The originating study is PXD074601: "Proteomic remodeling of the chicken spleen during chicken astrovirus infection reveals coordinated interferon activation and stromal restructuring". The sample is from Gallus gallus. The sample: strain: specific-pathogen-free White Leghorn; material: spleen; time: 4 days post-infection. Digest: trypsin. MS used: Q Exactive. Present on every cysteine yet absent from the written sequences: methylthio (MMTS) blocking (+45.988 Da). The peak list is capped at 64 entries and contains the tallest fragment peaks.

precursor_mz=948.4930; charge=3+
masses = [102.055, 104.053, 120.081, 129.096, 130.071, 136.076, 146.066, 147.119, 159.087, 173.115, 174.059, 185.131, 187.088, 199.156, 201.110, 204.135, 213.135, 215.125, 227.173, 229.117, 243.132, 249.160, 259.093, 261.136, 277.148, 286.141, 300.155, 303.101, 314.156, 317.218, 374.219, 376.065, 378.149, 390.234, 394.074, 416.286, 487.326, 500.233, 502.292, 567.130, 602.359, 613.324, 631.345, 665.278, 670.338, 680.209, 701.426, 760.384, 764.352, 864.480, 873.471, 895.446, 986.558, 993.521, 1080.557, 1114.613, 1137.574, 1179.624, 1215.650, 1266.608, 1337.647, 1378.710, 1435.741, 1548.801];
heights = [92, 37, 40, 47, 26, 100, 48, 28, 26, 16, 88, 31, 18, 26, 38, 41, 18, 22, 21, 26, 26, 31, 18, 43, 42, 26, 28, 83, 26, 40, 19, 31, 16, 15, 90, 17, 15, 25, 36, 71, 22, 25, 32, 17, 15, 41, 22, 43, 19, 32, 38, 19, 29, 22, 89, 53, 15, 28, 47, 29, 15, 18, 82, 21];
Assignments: y_2 (204.135), y_3 (317.218), y_4 (416.286), y_5 (487.326), y_6 (602.359), y_7 (701.426), y_8 (864.480), y_9 (993.521), y_10 (1080.557), y_11 (1179.624), b_3 (390.234), b_7 (895.446), b_9 (1137.574), b_10 (1266.608), b_11 (1337.647), b_6-H2O (764.352), a_2 (249.160), int AVD (286.141), int EAV (300.155), immonium E (102.055), immonium Y (136.076)
Best match: LYLNYDLLEEAVDLVSEYVDAVLGK (prob. 0.99)
Monoisotopic mass: 2842.4528 Da
Precursor mass error: +1.5 ppm
Matched intensity: 32%
Backbone bonds with an ion: 15 of 24
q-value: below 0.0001
From protein: Nucleoporin 160 (NUP160, A0A8V0ZYG0)
Species: Gallus gallus
Neutral mass: 2842.457 Da